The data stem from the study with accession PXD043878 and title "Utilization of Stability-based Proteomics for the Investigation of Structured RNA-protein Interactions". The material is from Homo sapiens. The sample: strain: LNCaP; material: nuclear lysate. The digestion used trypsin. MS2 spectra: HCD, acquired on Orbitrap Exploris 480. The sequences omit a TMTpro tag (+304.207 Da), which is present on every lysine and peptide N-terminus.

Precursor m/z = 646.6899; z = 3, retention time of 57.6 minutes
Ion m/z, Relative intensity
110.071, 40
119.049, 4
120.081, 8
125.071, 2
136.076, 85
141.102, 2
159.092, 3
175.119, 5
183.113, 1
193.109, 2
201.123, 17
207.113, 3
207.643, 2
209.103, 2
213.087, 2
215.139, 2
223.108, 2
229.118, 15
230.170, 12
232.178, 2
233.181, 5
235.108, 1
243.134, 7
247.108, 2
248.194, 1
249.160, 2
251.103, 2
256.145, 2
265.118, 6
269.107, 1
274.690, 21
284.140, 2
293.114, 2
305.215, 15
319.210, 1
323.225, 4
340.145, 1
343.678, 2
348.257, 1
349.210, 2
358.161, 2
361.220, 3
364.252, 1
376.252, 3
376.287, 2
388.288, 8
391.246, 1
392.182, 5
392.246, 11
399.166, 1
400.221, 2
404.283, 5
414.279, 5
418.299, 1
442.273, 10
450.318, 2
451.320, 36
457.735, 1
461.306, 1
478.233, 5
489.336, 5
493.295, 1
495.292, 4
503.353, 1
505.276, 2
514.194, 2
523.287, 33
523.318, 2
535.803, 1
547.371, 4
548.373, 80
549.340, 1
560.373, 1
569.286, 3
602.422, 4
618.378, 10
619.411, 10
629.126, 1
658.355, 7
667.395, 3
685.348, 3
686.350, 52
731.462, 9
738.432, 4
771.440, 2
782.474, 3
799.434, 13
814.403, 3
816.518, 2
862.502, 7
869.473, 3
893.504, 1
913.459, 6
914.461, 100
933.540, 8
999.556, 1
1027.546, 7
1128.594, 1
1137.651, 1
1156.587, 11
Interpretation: SMYLDIEYAPK
How sure: secure
Elemental formula: C77[13C]14H142N14[15N]4O25S; Monoisotopic mass: 1937.0465 Da; Precursor mass error: +0.7 ppm; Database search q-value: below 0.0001; Protein's organism: Homo sapiens; Observed mass: 1937.048 Da; Order taken from the database: none
Annotation: b5 = 914.461, imm Y = 136.076, y2 = 548.373, b3 = 686.350, y1 = 451.320, b2 = 523.287, y2^2 = 274.690, int(LD-28) = 201.123, tag ion = 305.215, int(LD) = 229.118, b4 = 799.434, b1 = 392.246, b7 = 1156.587, y3 = 619.411, b6 = 1027.546, a3 = 658.355, int(IE) = 243.134, int(EY-28) = 265.118, int(YLD) = 392.182, a2 = 495.292, y4 = 782.474, int(YA-28) = 207.113, int(EY) = 293.114, b2-18 = 505.276, int(IE-28) = 215.139, a4 = 771.440, int(DIE) = 358.161, int(YA) = 235.108, y5-18 = 893.504, a1 = 364.252, a7 = 1128.594, a6 = 999.556